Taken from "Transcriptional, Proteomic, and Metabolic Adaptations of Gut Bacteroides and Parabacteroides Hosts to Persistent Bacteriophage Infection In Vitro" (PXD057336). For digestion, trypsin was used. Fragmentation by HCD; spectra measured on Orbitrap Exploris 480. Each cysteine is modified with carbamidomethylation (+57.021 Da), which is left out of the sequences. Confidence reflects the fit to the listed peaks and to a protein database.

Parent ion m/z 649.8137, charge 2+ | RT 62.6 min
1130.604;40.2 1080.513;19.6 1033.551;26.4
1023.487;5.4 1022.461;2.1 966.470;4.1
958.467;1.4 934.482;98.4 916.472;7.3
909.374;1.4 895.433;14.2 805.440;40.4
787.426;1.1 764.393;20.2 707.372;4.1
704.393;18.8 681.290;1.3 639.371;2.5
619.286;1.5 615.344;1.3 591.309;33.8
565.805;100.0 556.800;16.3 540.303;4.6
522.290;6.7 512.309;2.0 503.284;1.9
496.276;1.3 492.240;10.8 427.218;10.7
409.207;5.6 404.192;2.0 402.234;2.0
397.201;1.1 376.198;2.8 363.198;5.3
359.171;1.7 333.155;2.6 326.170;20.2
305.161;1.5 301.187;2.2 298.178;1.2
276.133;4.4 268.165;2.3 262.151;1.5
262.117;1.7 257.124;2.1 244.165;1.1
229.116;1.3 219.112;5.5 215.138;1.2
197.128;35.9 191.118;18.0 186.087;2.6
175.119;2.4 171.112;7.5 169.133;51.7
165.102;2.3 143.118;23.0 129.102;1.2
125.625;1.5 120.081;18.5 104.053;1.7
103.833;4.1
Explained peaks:
Imm-M	104.053
Imm-F	120.081
y(1)-H2O	129.102
a(2)	191.118
b(2)	219.112
y(2)	244.165
b(3)	276.133
y(3)	301.187
a(4)	305.161
b(4)	333.155
a(5)	376.198
y(4)	402.234
b(5)	404.192
y(5)	503.284
y(7)	707.372
y(8)	764.393
y(9)	895.433
y(10)	966.470
y(11)	1023.487
y(12)	1080.513
Match: AFGGAMGGFTTGPK, probability 0.99
Error: +0.3 ppm | Share of listed intensity explained: 18% | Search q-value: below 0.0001 | Protein match: 2-amino-3-ketobutyrate coenzyme A ligase (kbl, A0A4Q5HCF1) | Organism: Bacteroides intestinalis | Stretches of unproven order: A1-F2, G8-F9, P13-K14